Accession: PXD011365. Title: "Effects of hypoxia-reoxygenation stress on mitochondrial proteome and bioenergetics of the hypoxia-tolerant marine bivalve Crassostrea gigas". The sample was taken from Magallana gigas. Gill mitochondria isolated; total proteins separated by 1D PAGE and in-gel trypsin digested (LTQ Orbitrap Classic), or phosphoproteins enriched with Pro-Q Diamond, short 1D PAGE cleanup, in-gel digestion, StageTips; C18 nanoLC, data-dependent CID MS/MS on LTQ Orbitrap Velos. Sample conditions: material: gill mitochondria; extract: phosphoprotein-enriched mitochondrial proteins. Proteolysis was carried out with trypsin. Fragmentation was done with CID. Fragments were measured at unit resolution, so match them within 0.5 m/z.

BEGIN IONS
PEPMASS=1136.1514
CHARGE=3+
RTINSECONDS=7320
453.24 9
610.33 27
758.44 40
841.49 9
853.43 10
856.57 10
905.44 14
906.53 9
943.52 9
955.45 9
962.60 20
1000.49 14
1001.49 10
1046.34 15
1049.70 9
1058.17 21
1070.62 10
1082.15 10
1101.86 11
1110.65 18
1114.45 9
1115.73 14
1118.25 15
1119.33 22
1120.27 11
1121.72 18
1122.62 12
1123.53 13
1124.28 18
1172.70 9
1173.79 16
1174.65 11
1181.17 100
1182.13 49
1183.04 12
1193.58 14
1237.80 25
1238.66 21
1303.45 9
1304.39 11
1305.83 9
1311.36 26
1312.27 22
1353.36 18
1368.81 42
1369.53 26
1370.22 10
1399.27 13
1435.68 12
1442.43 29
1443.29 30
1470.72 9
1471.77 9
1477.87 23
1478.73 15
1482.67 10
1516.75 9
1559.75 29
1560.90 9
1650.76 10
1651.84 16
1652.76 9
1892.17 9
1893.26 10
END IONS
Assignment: C(+57.02)EYAFDFITPC(+57.02)AC(+71.04)NQPPQPQDKDPHDEL
Confidence: speculative
Other possibilities: none found
What each peak is:
b3	453.24
y5	610.33
y13(2+)	758.44
y7	853.43
b8	1046.34
b26(3+)	1049.70
y18(2+)	1082.15
y19-H2O(2+)	1121.72
y20(2+)	1181.17
y10	1193.58
y21(2+)	1237.80
y22(2+)	1311.36
y23(2+)	1368.81
b23(2+)	1399.27
y24(2+)	1442.43
y25(2+)	1477.87